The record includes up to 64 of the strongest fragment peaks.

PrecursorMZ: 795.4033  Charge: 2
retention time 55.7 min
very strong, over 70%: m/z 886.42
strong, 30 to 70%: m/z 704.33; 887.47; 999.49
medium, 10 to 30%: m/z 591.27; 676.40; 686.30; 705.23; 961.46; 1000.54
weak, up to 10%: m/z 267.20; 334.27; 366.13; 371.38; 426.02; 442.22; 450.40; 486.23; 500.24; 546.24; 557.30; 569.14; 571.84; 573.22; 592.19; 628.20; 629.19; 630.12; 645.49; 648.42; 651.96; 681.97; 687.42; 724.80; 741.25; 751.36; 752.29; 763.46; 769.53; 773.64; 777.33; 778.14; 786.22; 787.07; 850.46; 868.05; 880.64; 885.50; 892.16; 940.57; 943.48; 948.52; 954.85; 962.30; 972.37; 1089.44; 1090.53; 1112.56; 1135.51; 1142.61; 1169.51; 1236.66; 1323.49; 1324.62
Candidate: AFDSGIIPM[Oxidation]EFVNK[Label:13C(6)], tentative, 55%; else AFDSGIIP[Oxidation]MEFVNK[Label:13C(6)], tentative, 45%
These differ only in where the modification sits.
Source protein: ATP-citrate synthase (Acly, Q91V92) | Protein positions: 939-952 | Species: Mus musculus | Measured neutral mass: 1588.792 Da
Ions assigned, assuming the first:
886.42 → y7
704.33 → b7
999.49 → y8
887.47 → y7 isotope
591.27 → b6
686.30 → b7-H2O or y12++
705.23 → b7 isotope
1000.54 → y8 isotope
676.40 → a7
573.22 → b6-H2O
592.19 → b6 isotope
1112.56 → y9
500.24 → y8++
267.20 → y2
366.13 → y3
948.52 → b9
1169.51 → y10

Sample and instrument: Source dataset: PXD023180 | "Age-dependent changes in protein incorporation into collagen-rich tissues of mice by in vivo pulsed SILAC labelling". The sample was sourced from Mus musculus. Conditions of this sample: treatment: pulsed SILAC heavy lysine diet. The digestion used trypsin. MS/MS fragmentation: CID. Expect fragment mass errors of up to 0.5 m/z.